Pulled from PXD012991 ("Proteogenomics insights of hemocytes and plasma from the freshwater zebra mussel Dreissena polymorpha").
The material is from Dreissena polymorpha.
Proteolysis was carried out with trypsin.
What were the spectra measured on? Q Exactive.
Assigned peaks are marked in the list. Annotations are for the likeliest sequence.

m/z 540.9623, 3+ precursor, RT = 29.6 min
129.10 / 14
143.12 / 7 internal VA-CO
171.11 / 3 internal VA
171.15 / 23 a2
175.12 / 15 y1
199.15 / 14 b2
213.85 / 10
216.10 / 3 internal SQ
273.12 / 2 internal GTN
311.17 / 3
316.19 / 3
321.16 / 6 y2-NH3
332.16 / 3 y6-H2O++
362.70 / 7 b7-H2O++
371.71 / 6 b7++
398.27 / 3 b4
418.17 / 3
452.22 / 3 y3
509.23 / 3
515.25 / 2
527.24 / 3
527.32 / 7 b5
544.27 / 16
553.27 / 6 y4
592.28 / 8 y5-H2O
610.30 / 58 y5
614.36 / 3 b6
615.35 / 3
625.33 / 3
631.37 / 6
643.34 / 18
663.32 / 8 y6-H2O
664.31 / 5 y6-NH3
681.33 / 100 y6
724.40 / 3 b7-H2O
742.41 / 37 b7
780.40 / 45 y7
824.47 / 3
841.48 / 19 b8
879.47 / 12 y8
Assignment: VVKAESQVVAGTNYR (prob. 0.99)
Mods: none | Molecular formula: C70H117N21O23 | Calculated monoisotopic mass: 1619.8631 Da | Mass error: +1.2 ppm | Bonds covered: 11 of 14 | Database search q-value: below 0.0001